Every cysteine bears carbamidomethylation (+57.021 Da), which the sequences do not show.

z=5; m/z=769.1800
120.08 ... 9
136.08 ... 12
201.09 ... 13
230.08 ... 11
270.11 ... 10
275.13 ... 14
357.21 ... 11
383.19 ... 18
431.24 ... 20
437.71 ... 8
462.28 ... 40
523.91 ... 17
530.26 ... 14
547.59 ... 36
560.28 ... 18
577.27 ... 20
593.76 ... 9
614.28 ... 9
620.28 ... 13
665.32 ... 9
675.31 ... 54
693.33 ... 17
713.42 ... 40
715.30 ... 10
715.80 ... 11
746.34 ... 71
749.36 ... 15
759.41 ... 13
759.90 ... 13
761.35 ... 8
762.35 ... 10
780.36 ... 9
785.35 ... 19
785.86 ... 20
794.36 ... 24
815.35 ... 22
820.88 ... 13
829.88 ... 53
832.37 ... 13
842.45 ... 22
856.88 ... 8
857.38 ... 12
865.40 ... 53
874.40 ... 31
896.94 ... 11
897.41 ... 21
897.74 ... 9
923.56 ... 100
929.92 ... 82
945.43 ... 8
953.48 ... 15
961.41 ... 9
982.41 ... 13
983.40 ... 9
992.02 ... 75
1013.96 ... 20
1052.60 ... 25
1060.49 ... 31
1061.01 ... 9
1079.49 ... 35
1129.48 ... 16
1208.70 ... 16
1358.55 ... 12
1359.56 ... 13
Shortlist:
1. HHPSNKEEEGLANGSAAEPAMPNTYGVEPLPQEVLK selected as M+1 (90%)
Mods: none
Chemical formula: C166H258N46O57S
Intensity explained: 55%
Backbone bonds with an ion: 12 of 35
Taxon: Homo sapiens
Neutral mass: 3840.864 Da (M+1 peak)
Marked peaks: y6 713.42; y6^2 357.21; y8 923.56; y8^2 462.28; y9 1052.60; y11 1208.70; y15^2 842.45; y18^2 992.02; b2 275.13; b12^2 665.32; b15^2 794.36; b16^2 829.88; b17^2 865.40; b17^3 577.27; b18^2 929.92; b18^3 620.28; b20^2 1013.96; b21^2 1079.49; b15-H2O^2 785.35; b15-NH3^2 785.86; b16-H2O^2 820.88; b17-NH3^2 856.88; internal-AE 201.09; internal-GVEP 383.19; Imm-Y 136.08; b17-NH3^2 iso1 857.38

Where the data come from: Sampled organism(s): Homo sapiens. The peptides come from proteins digested with trypsin. Fragmentation mode: HCD.